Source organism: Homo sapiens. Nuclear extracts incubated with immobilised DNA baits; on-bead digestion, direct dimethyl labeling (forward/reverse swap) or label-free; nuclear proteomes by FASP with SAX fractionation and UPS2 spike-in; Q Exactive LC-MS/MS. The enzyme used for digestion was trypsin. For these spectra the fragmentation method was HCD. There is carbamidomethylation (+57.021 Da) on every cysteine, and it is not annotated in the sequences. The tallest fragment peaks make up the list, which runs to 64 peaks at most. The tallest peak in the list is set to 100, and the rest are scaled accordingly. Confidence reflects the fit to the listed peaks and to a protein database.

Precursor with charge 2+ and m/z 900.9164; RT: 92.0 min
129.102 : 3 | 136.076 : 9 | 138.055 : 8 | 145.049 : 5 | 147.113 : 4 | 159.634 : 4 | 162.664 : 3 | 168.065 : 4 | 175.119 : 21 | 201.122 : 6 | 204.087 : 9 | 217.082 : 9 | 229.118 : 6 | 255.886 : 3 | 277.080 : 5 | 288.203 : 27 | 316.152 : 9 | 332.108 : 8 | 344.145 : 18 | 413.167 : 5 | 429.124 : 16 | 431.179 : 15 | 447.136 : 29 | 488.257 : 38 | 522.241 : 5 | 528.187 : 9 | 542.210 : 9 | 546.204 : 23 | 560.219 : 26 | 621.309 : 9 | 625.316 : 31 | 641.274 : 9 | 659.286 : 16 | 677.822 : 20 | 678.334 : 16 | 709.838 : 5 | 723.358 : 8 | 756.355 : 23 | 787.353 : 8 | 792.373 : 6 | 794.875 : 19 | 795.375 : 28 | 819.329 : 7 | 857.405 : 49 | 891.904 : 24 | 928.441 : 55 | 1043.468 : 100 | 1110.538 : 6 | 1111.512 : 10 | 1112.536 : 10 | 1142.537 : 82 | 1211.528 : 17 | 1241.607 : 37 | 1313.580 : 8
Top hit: IDDSEVVDATMHGNAAR, high, 99%
Calculated monoisotopic mass: 1799.8108 Da; Mass error: +4.1 ppm; Explained intensity: 68%; Cleavages seen: 12 of 16; Source protein: Histone-lysine N-methyltransferase 2A (KMT2A, Q03164); Organism: Homo sapiens; Measured neutral mass: 1799.818 Da
Explained peaks: y1 175.119, a2 201.122, internal SE 217.082, b2 229.118, a3 316.152, internal DSE 332.108, b3 344.145, b4-H2O 413.167, b4 431.179, internal DDSE 447.136, y5 488.257, y10++ 522.241, b5-H2O 542.210, b5 560.219, y12++ 621.309, y6 625.316, b6-H2O 641.274, b6 659.286, y7 756.355, y8 857.405, prec-H2O++ 891.904, y9 928.441, y10 1043.468, y11 1142.537, y12 1241.607